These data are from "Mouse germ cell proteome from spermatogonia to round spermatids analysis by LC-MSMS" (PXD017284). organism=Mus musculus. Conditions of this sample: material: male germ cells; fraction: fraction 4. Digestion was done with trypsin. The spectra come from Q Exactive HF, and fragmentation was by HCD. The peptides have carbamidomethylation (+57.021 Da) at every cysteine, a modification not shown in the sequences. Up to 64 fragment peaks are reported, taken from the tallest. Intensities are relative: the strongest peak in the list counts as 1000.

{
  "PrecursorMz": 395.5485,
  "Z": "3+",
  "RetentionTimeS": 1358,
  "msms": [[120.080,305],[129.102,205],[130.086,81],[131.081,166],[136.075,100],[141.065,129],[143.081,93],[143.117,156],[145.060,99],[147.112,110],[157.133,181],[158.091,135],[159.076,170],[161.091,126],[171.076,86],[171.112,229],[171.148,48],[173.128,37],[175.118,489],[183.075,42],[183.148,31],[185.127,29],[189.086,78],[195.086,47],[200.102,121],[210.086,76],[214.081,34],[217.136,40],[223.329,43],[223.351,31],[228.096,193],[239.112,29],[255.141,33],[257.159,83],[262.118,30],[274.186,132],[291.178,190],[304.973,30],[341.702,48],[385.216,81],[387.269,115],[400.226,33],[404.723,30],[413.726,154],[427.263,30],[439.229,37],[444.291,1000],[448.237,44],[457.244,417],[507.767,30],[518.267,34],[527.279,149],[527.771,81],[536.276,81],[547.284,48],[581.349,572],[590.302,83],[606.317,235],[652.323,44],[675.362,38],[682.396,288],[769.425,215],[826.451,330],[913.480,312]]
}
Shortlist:
#1 LGTSGSTHGLVR (confidence 99%)
Mods: none
Calculated mass: 1183.6309 Da
Explained intensity: 69%
Backbone bonds with an ion: 11 of 11
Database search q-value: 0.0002
Neutral mass: 1183.624 Da
Ions assigned: 131.081 [internal GT-CO], 141.065 [internal GT-H2O], 143.117 [a2], 145.060 [internal SG], 158.091 [y1-NH3], 159.076 [internal GT], 161.091 [internal TS-CO], 171.076 [internal TS-H2O], 171.112 [b2], 175.118 [y1], 189.086 [internal TS], 195.086 [internal HG], 239.112 [internal TH], 257.159 [y2-NH3], 274.186 [y2], 291.178 [y5++], 341.702 [y6++], 385.216 [y7++], 387.269 [y3], 404.723 [y8-H2O++], 413.726 [y8++], 427.263 [y4-NH3], 444.291 [y4], 448.237 [y9-H2O++], 457.244 [y9++], 507.767 [y10++], 536.276 [y11++], 581.349 [y5], 682.396 [y6], 769.425 [y7], 826.451 [y8], 913.480 [y9]